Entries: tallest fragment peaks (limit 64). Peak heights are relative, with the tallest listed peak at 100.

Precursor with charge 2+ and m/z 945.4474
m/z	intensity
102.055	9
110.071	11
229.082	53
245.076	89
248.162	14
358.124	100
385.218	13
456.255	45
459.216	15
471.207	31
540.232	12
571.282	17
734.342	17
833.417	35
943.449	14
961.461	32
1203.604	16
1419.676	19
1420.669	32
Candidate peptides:
  [Acetyl]-ADELSEK[GG]QVYDAHTK | 0.99
Elemental formula: C80H124N22O31; Theoretical neutral mass: 1888.8803 Da; Error: -0.0 ppm; Matched intensity: 100%; Cleavages seen: 11 of 14; Protein match: Caveolin-1 (CAV1, Q03135)
Labelled peaks:
102.055	9	Imm-E
110.071	11	Imm-H
229.082	53	b2
245.076	89	int DE
248.162	14	y2
358.124	100	b3
385.218	13	y3
456.255	45	y4
459.216	15	int SEK[GG]
471.207	31	b4
540.232	12	b5-H2O
571.282	17	y5
734.342	17	y6
833.417	35	y7
943.449	14	y8-H2O
961.461	32	y8
1203.604	16	y9
1419.676	19	y11
1420.669	32	y11 13C

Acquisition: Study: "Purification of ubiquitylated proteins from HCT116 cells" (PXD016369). The origin of the sample is Homo sapiens. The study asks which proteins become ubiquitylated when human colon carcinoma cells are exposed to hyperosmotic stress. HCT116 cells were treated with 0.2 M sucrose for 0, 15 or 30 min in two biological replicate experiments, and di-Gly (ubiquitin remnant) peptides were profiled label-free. Urea lysis with bortezomib; ubiquitylated proteins captured with biotinylated TR-TUBE and streptavidin beads, trypsin digestion, K-ε-GG antibody enrichment of di-Gly peptides, SDB/GC desalting; label-free LC-MS/MS on Q Exactive. Protease for the digest: trypsin. The peptides were measured on Q Exactive.